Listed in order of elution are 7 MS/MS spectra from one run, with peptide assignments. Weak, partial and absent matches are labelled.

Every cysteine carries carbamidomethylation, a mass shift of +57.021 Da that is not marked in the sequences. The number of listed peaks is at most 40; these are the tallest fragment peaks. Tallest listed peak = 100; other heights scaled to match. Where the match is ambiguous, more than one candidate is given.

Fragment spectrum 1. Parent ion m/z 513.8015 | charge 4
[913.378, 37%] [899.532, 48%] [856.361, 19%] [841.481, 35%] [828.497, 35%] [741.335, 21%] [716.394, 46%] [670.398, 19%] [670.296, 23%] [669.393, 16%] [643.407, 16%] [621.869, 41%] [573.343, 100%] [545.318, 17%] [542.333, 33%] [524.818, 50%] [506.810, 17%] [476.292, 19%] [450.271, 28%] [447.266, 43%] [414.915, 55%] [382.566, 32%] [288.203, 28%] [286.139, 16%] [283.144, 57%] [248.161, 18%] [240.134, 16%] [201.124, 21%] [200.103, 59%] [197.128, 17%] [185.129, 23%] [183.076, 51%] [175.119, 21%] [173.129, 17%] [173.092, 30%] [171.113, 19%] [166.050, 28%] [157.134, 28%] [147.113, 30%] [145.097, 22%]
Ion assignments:
ion	m/z
b2+	200.103
b3-H2O+	283.144
b2-NH3+	183.076
y9+	899.532
b8+	841.481
y8+	828.497
y11++	542.333
y1+	147.113
y9++	450.271
y4-NH3++	201.124
y2+	248.161
y10++	506.810
y6+	643.407
Interpretation: AQTALKDLQAIAGQKPVATK 90%
Precursor error: +1.5 ppm
Share of listed intensity explained: 36%
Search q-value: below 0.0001
Protein: Large ribosomal subunit protein uL5 (rplE, B8H4E6)
Measured neutral mass: 2051.177 Da
Residues the ladder does not order: A1-Q2, T3-L8, G13-Q14, K15-A18

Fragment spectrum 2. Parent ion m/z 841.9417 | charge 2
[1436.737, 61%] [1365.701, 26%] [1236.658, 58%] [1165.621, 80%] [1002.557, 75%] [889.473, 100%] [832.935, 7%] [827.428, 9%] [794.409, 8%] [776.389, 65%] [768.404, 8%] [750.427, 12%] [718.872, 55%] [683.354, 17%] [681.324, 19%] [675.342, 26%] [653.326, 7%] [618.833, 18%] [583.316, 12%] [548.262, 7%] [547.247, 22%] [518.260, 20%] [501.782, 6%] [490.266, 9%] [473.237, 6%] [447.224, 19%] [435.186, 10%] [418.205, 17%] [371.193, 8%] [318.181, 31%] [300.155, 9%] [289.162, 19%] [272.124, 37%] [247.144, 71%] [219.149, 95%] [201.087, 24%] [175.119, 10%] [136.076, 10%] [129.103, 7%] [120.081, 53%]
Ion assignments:
ion	m/z
y8+	889.473
a2+	219.149
y10+	1165.621
y9+	1002.557
b2+	247.144
y7+	776.389
y13+	1436.737
y11+	1236.658
y13++	718.872
immonium F	120.081
int. AEA	272.124
b3+	318.181
y6+	675.342
y12+	1365.701
int. AE	201.087
y5+	547.247
b5+	518.260
b6+	681.324
b4+	447.224
y3+	289.162
y11++	618.833
y12++	683.354
y4+	418.205
y10++	583.316
y1+	175.119
immonium Y	136.076
int. AEAY	435.186
int. VAE	300.155
a5+	490.266
y14++	768.404
int. VAEA	371.193
b7+	794.409
a6+	653.326
p-H2O++	832.935
y9++	501.782
Interpretation: FVAEAYILTKEEGGR 99%
Precursor error: +0.8 ppm
Share of listed intensity explained: 96%
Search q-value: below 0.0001
Protein: Elongation factor Tu (tufA, Q99QM0)
Measured neutral mass: 1681.869 Da
Residues the ladder does not order: none

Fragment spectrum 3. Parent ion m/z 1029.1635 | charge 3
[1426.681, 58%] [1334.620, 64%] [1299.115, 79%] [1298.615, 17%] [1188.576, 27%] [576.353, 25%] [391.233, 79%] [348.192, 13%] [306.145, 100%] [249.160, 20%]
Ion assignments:
ion	m/z
b3+	306.145
y3+	391.233
y14+	1426.681
y23++	1188.576
y5+	576.353
y25++	1298.615
int. AYL	348.192
Interpretation: AAYLAGYAEEGALEHIGFGTMNGADGKPFK 60%
Measured neutral mass: 3084.469 Da

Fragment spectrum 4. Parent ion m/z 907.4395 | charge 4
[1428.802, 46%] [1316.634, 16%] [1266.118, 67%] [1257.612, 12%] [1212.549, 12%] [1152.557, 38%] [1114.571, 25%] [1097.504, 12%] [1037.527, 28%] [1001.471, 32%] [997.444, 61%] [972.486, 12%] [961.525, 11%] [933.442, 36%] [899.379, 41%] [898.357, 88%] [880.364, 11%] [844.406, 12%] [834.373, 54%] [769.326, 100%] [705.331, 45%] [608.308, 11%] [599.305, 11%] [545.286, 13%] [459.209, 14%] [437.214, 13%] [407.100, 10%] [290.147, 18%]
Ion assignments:
ion	m/z
y6+	769.326
y7+	898.357
b24++	1266.118
y8+	997.444
y7-CH4SO+	834.373
y6-CH4SO+	705.331
y8-CH4SO+	933.442
b10+	1001.471
b11+	1114.571
y2+	290.147
int. TVEE	459.209
y3+	437.214
b5+	545.286
b19++	972.486
b24-NH3++	1257.612
b24+++	844.406
b12++	608.308
y7-H2O+	880.364
b12-H2O++	599.305
Interpretation: AMDKVGNEGVITVEEAKTAETELDVVEGM(ox)QFDR 90%
Precursor error: +4.4 ppm
Share of listed intensity explained: 75%
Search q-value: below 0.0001
Protein: Chaperonin GroEL (groEL, B8H163)
Measured neutral mass: 3625.729 Da
Residues the ladder does not order: A1-V5, G6-V10, V13-A19, E20-D24, G28-Q30, D32-R33

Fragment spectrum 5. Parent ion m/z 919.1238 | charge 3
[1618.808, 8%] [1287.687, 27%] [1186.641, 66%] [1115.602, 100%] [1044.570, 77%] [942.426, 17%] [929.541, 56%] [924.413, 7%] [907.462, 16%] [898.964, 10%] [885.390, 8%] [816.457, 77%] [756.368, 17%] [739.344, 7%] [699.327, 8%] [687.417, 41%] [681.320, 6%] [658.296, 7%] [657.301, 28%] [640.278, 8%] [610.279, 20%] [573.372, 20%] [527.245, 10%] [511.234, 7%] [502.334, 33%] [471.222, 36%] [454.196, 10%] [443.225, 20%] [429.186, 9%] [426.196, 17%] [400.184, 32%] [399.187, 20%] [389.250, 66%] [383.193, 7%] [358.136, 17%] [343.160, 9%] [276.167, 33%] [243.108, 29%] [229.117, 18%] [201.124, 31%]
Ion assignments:
ion	m/z
y10+	1115.602
y9+	1044.570
y7+	816.457
y3+	389.250
y11+	1186.641
y8+	929.541
y6+	687.417
b5+	471.222
y2+	276.167
y4+	502.334
b4+	400.184
a2+	201.124
int. NGA	243.108
b6+	657.301
y12+	1287.687
a5+	443.225
int. PVSD	399.187
y5+	573.372
b2+	229.117
b9+	942.426
b7+	756.368
y17++	907.462
int. PVSDQ	527.245
b5-NH3+	454.196
y17-NH3++	898.964
int. NGAW	429.186
b3+	343.160
b6-NH3+	640.278
b9-H2O+	924.413
b7-NH3+	739.344
int. VDAP	383.193
Interpretation: DINGAWVDAPVSDQTAADIENAILTR 99%
Precursor error: +1.3 ppm
Share of listed intensity explained: 91%
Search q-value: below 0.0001
Protein: DUF3576 domain-containing protein (CCNA_03864, A0A0H3CEJ8)
Measured neutral mass: 2754.350 Da
Residues the ladder does not order: D1-I2, D8-A9, P10-Q14, T25-R26

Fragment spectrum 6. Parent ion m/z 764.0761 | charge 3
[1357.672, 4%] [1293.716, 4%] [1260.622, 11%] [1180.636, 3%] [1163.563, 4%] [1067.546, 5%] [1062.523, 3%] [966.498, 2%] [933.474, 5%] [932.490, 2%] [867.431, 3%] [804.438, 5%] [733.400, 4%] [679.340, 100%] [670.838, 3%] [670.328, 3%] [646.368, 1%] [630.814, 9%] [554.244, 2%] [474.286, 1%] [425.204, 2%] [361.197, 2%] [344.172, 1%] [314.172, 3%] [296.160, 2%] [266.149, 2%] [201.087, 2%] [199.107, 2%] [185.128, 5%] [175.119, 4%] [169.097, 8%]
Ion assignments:
ion	m/z
b2+	185.128
y10+	1067.546
y1+	175.119
y12+	1293.716
y8+	867.431
y11+	1180.636
b3+	314.172
y9+	966.498
y18++	932.490
b3-H2O+	296.160
Interpretation: IAELGAAEEILLTVSSEGFGKR 90%
Precursor error: -6.6 ppm
Share of listed intensity explained: 16%
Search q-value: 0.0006
Protein: DNA gyrase subunit A (gyrA, A0A0H3C8L4)
Measured neutral mass: 2289.206 Da
Residues the ladder does not order: I1-A2, G5-I10, S15-K21

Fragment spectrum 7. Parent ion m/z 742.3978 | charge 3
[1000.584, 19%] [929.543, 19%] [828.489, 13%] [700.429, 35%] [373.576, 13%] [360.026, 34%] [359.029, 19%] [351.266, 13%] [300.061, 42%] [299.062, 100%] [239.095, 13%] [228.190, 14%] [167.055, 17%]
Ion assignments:
ion	m/z
y6+	700.429
y8+	929.543
y9+	1000.584
y7+	828.489
Interpretation: DGSLHETTALSLATQVLEALR 60%
Measured neutral mass: 2224.172 Da

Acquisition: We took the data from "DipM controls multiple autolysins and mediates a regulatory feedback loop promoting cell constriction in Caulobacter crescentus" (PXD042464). Species sampled: Caulobacter vibrioides. Conditions of this sample: strain: NA1000 derivative; material: cells; extract: anti-FLAG co-immunoprecipitation after formaldehyde crosslinking. Peptides were produced with trypsin as the protease. The instrument was Q Exactive Plus, and the fragmentation method was HCD.